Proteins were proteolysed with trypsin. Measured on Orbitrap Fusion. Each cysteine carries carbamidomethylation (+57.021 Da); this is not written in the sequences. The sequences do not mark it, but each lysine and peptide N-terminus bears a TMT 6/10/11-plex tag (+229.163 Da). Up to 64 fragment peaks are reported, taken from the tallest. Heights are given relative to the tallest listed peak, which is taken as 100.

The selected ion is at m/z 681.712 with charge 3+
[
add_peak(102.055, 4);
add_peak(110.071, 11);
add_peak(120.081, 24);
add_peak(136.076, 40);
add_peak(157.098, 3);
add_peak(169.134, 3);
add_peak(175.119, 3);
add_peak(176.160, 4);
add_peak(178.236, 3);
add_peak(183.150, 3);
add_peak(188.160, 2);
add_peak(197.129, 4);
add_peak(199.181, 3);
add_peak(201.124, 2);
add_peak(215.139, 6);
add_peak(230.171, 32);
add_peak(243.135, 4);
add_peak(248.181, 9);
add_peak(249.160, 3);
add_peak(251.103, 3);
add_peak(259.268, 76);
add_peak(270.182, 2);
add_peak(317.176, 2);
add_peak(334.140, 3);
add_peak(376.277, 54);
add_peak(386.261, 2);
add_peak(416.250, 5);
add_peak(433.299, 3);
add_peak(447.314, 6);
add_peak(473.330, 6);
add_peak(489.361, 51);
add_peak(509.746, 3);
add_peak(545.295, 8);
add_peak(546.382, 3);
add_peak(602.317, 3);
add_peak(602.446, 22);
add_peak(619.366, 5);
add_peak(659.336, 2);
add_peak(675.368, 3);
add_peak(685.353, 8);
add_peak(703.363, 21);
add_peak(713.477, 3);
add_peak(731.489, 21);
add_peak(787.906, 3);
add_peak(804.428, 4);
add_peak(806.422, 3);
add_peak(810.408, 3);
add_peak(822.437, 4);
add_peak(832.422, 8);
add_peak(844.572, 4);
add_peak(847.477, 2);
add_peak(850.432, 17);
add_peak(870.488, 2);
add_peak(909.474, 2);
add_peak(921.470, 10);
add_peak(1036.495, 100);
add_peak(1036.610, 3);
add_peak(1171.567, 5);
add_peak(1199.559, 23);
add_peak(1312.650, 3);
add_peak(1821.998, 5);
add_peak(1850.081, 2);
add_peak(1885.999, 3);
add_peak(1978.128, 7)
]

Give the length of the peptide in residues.
Residue count: 13.

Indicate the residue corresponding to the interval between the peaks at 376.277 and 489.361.
The gap comes to 113.084. The residue that fits is leucine or isoleucine (L/I), residue mass 113.084.

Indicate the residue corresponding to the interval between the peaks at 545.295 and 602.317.
gap=57.022; residue=glycine (G); residue mass=57.021

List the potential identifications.
WEGTFADYLEIIK
Reliability: 99%
Other candidates: none in contention

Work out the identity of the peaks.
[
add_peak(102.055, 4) immonium E;
add_peak(110.071, 11) ?;
add_peak(120.081, 24) immonium F;
add_peak(136.076, 40) immonium Y;
add_peak(157.098, 3) ?;
add_peak(169.134, 3) ?;
add_peak(175.119, 3) ?;
add_peak(176.160, 4) ?;
add_peak(178.236, 3) ?;
add_peak(183.150, 3) ?;
add_peak(188.160, 2) ?;
add_peak(197.129, 4) ?;
add_peak(199.181, 3) ?;
add_peak(201.124, 2) ?;
add_peak(215.139, 6) internal-LE-CO;
add_peak(230.171, 32) tag ion;
add_peak(243.135, 4) internal-LE;
add_peak(248.181, 9) ?;
add_peak(249.160, 3) ?;
add_peak(251.103, 3) ?;
add_peak(259.268, 76) ?;
add_peak(270.182, 2) ?;
add_peak(317.176, 2) ?;
add_peak(334.140, 3) internal-FAD;
add_peak(376.277, 54) y1;
add_peak(386.261, 2) ?;
add_peak(416.250, 5) b1;
add_peak(433.299, 3) ?;
add_peak(447.314, 6) ?;
add_peak(473.330, 6) ?;
add_peak(489.361, 51) y2;
add_peak(509.746, 3) ?;
add_peak(545.295, 8) b2;
add_peak(546.382, 3) ?;
add_peak(602.317, 3) b3;
add_peak(602.446, 22) y3;
add_peak(619.366, 5) ?;
add_peak(659.336, 2) ?;
add_peak(675.368, 3) a4;
add_peak(685.353, 8) b4-H2O;
add_peak(703.363, 21) b4;
add_peak(713.477, 3) y4-H2O;
add_peak(731.489, 21) y4;
add_peak(787.906, 3) ?;
add_peak(804.428, 4) ?;
add_peak(806.422, 3) ?;
add_peak(810.408, 3) ?;
add_peak(822.437, 4) a5;
add_peak(832.422, 8) b5-H2O;
add_peak(844.572, 4) y5;
add_peak(847.477, 2) ?;
add_peak(850.432, 17) b5;
add_peak(870.488, 2) ?;
add_peak(909.474, 2) ?;
add_peak(921.470, 10) b6;
add_peak(1036.495, 100) b7;
add_peak(1036.610, 3) ?;
add_peak(1171.567, 5) a8;
add_peak(1199.559, 23) b8;
add_peak(1312.650, 3) b9;
add_peak(1821.998, 5) ?;
add_peak(1850.081, 2) ?;
add_peak(1885.999, 3) ?;
add_peak(1978.128, 7) ?
]

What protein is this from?
ATP-dependent protease PrkA (prkA, P39134), residues 19 to 31.

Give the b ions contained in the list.
b1, b2, b3, b4, b5, b6, b7, b8 and b9.

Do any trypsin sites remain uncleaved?
No, none.

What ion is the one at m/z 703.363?
That peak, m/z 703.363, is b4: the first 4 residues (WEGT), charge 1+.